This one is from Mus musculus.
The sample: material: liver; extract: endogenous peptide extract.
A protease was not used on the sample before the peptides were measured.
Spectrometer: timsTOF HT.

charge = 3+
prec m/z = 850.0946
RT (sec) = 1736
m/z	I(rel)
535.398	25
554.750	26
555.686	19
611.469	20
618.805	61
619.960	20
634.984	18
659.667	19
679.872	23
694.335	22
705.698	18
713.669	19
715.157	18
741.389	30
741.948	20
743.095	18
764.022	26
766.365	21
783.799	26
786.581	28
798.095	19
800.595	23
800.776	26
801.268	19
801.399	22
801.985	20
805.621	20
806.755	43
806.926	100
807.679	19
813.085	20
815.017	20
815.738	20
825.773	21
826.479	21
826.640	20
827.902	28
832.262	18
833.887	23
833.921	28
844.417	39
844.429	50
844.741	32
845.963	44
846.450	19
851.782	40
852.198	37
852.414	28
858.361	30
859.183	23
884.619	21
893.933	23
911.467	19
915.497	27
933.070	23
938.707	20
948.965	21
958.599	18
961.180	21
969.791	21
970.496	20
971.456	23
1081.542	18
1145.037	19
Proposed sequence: (ac)-AASRDADEIHKDVQNYYGNVLK, probable
Modifications: acetylation on the N-terminus
Cleavages seen: 6 of 21
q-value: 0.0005
From protein: Arsenite methyltransferase (As3mt, Q91WU5)
Position in protein: 2-23
Order taken from the database: A1-E8, D12-Q14, N15-V20, L21-K22
Peak annotations:
b_10^2+ 554.750
b_11^2+ 618.805
precursor-17^3+ 844.417
y_14^2+ 845.963
b_8 858.361
y_8 970.496
b_9 971.456
y_9-17 1081.542
b_20^2+ 1145.037